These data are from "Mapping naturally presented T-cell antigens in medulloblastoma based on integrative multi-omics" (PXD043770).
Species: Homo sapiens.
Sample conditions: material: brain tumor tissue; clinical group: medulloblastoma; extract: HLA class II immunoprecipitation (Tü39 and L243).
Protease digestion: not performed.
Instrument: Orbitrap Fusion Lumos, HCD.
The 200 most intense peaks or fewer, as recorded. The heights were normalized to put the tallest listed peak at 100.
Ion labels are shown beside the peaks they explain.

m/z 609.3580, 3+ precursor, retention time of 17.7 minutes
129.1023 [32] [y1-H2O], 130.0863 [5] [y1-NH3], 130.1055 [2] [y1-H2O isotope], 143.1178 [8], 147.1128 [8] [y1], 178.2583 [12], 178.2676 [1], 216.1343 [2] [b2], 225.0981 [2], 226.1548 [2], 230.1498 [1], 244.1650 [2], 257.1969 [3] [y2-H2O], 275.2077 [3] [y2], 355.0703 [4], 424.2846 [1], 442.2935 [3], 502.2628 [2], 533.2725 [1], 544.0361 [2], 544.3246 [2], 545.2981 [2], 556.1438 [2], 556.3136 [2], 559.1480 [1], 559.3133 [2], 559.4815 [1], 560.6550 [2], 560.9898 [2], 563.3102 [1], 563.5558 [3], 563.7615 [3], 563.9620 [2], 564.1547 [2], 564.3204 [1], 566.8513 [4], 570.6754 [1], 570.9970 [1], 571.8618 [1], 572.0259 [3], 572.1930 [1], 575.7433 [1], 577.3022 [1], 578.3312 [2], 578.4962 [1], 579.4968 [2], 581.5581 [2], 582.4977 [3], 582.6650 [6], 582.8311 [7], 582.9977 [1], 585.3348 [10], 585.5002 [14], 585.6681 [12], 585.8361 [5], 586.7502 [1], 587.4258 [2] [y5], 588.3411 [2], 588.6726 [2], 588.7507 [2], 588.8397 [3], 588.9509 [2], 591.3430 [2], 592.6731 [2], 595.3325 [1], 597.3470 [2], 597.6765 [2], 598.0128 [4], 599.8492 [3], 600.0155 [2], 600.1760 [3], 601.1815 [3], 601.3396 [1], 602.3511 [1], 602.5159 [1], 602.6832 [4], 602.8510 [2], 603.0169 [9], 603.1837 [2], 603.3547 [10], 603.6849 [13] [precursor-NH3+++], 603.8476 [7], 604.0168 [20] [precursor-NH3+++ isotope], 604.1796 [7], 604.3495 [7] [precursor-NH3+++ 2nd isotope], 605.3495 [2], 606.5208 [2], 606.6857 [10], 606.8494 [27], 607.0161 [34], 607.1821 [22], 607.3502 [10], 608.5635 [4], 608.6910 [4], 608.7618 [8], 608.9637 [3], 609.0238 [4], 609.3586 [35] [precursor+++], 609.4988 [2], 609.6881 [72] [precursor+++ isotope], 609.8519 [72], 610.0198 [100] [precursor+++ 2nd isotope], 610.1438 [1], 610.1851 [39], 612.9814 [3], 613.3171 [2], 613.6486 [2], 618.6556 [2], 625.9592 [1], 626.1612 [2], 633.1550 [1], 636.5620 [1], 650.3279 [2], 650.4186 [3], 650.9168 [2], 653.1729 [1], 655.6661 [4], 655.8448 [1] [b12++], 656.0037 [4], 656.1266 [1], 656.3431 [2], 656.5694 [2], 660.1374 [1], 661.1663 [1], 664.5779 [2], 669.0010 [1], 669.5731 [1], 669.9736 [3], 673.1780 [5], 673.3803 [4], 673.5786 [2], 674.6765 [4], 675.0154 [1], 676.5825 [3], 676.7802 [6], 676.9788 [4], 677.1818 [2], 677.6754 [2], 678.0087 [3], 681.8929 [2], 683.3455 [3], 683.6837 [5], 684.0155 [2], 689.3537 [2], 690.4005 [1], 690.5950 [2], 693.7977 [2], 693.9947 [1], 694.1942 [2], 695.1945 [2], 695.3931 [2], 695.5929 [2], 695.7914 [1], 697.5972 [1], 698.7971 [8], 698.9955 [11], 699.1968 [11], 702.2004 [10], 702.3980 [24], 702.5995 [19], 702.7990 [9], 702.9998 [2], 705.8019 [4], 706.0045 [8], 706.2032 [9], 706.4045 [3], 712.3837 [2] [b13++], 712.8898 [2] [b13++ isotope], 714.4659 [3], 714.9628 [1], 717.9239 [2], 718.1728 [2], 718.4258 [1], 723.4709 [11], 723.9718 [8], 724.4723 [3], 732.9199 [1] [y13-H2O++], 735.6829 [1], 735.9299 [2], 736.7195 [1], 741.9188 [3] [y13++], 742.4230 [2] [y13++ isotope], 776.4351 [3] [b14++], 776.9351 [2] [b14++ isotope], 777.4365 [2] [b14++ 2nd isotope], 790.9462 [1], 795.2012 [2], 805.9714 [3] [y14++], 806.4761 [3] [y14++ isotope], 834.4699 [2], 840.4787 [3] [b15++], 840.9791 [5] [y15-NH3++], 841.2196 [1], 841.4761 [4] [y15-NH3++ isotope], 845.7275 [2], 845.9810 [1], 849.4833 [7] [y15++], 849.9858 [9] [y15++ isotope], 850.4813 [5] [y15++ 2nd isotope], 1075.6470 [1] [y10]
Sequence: KSKMIYASSKDAIKKK, probability 90%
Theoretical neutral mass: 1825.0495 Da
Error: +1.4 ppm
Explained intensity: 33%
Observed mass: 1825.052 Da
Residues the ladder does not order: M4-Y6, A7-D11